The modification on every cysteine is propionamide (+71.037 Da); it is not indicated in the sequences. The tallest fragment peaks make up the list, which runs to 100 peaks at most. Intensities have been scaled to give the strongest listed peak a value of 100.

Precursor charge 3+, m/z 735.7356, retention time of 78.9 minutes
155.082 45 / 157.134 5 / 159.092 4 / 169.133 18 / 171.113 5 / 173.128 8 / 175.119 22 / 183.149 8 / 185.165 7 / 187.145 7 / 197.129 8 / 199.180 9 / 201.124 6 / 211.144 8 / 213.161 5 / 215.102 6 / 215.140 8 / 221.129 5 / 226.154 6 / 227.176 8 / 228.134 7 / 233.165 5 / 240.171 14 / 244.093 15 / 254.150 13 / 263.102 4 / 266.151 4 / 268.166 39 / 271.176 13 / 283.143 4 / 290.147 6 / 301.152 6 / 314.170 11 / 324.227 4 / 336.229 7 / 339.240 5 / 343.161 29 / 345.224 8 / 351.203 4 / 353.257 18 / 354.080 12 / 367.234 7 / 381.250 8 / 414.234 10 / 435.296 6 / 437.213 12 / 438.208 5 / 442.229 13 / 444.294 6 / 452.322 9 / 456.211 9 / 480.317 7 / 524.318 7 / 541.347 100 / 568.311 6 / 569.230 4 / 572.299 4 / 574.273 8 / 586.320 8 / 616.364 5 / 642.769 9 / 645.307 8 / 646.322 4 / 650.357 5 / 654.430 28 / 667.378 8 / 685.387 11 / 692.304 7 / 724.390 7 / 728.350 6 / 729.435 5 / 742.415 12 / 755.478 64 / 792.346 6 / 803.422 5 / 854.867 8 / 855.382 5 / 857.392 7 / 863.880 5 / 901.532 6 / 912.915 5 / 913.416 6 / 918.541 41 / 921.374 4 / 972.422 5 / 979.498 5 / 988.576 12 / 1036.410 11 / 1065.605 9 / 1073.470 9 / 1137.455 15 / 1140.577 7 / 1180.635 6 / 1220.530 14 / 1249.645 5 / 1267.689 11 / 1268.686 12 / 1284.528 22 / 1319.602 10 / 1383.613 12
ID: LTAQTAVGPVSDFYTLPVGIR, 99%
Chemical formula: C101H161N25O30
Theoretical neutral mass: 2204.1841 Da
Matched intensity: 44%
Cleavages seen: 14 of 20
Protein: Beta-glucuronidase (GUSB, A3KMY8)
Position in protein: 307-327
Measured neutral mass: 2204.185 Da
Annotated peaks: AV internal at 171.113, y1 at 175.119, LP-CO internal at 183.149, a2 at 187.145, b2-H2O at 197.129, LP internal at 211.144, b2 at 215.140, AVG internal at 228.134, VGP internal at 254.150, DF internal at 263.102, b3-H2O at 268.166, y5++ at 271.176, TAQ internal at 301.152, y3 at 345.224, LPVG internal at 367.234, b4 at 414.234, y4 at 444.294, y5-NH3 at 524.318, y5 at 541.347, b6-H2O at 568.311, b6 at 586.320, y6 at 654.430, b7-H2O at 667.378, b7 at 685.387, b8 at 742.415, y7 at 755.478, y8 at 918.541, y9 at 1065.605, y10 at 1180.635
Probably co-isolated: GPLLVQDVVFTDEM(ox)AHFDR [z=3] - b2 at 155.082, y2 at 290.147, b4 at 381.250, y3 at 437.213, b5 at 480.317, y4 at 574.273, y5 at 645.307, y6 at 792.346, y8 at 1036.410, y10 at 1284.528

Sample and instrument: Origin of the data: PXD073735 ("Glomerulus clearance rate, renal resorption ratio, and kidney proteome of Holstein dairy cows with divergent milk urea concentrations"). Organism: Bos taurus. Sample details: strain: German Holstein; material: kidney cortex and medulla; medium: total mixed ration, 15% crude protein. Enzymatic digestion was performed using trypsin. Mass spectrometer: Q Exactive HF.